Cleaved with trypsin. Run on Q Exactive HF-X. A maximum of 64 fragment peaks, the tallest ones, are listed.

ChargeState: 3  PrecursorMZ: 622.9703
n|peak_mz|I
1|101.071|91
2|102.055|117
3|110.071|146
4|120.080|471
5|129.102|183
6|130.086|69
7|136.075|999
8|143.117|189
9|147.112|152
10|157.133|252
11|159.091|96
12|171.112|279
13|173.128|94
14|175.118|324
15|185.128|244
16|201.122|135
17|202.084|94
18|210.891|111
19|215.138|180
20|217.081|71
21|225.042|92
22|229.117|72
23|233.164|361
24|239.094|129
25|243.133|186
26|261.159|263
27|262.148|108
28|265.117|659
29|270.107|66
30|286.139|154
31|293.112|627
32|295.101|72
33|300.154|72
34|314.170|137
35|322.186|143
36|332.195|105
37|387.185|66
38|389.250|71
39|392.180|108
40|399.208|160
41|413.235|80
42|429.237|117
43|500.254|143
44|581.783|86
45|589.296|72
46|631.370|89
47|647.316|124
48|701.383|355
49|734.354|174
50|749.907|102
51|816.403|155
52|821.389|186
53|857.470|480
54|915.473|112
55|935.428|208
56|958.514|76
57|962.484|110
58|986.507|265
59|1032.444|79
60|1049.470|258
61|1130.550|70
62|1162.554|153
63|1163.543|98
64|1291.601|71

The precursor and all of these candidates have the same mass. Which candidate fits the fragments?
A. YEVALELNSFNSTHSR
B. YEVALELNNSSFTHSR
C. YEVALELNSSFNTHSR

YEVALELNNSSFTHSR, labeled B.

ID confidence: very high
Annotated peaks: 175.118 y1, 262.148 y2, 399.208 y3, 500.254 y4, 647.316 y5, 734.354 y6, 821.389 y7, 935.428 y8, 1049.470 y9, 1162.554 y10, 581.783 y10++, 1291.601 y11, 293.112 b2, 392.180 b3, 1032.444 y9-NH3, 265.117 a2, 143.117 internal VA-CO, 157.133 internal AL-CO, 171.112 internal VA, 185.128 internal AL, 201.122 internal EV-CO, 215.138 internal LE-CO, 229.117 internal EV, 243.133 internal LE, 300.154 internal EVA, 314.170 internal ALE, 413.235 internal EVAL, 102.055 E immonium, 110.071 H immonium, 120.080 F immonium, 136.075 Y immonium